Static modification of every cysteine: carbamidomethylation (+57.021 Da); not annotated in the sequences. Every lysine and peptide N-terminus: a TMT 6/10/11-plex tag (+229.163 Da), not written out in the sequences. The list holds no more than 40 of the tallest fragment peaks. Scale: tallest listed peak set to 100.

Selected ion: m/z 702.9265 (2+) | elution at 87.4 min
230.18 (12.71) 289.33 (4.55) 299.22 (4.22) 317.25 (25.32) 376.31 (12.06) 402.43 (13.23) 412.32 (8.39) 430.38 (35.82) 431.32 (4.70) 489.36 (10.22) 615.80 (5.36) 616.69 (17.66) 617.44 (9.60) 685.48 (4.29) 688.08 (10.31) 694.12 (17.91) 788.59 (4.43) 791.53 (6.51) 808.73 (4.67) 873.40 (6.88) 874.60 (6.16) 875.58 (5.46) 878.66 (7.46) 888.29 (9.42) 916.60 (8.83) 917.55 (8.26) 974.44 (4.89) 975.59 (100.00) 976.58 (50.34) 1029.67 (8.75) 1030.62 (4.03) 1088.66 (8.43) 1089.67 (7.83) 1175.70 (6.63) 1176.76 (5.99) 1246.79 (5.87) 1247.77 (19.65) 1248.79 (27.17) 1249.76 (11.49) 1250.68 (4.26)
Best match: SLPSSSQLK
Assignment confidence: confident, 99%
Next best: none
Chemical formula: C56[13C]8H111N13[15N]2O19
Mass error: -0.4 ppm
Explained intensity: 64%
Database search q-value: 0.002
Protein: Protein ELYS (AHCTF1, Q8WYP5)
Position in protein: 1150-1158
Taxon: Homo sapiens
Observed mass: 1403.838 Da
Marked peaks:
| m/z | ion |
|---|---|
| 975.59 | y7+ |
| 976.58 | y7+ isotope |
| 430.38 | b2+ |
| 317.25 | b1+ |
| 694.12 | precursor-H2O++ |
| 402.43 | a2+ |
| 376.31 | y1+ |
| 489.36 | y2+ |
| 617.44 | y3+ |
| 916.60 | b7+ |
| 1029.67 | b8+ |
| 1088.66 | y8+ |
| 412.32 | b2-H2O+ |
| 878.66 | y6+ |
| 791.53 | y5+ |
| 431.32 | b2+ isotope |
| 289.33 | a1+ |
| 788.59 | b6+ |
| 1030.62 | b8+ isotope |

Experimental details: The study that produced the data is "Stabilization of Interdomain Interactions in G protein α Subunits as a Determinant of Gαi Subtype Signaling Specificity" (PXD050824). The specimen is from Homo sapiens. Digest: trypsin. MS2 spectra: CID, acquired on Orbitrap Fusion. Fragment m/z values are accurate only to about 0.5.